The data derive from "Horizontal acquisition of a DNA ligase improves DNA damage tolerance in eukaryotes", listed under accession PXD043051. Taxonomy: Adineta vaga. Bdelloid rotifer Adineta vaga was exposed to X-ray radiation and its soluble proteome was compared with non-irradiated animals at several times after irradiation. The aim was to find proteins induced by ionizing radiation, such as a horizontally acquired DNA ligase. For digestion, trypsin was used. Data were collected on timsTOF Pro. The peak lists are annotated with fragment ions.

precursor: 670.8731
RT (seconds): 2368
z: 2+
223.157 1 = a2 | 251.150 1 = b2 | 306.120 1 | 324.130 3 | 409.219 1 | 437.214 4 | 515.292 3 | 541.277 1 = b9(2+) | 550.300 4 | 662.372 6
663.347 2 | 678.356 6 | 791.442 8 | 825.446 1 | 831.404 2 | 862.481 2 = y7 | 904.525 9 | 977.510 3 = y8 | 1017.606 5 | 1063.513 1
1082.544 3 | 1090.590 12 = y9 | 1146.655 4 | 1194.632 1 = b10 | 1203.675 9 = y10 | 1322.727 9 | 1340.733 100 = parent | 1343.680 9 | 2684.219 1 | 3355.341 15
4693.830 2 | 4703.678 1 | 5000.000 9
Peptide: HIIDSFRPDIK
Confidence: 0.90
Chemical formula: C61H97N17O17
Monoisotopic mass: 1339.7248 Da
Share of listed intensity explained: 55%
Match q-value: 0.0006
Observed mass: 1339.732 Da
Residues whose order the peaks leave open: S5-D9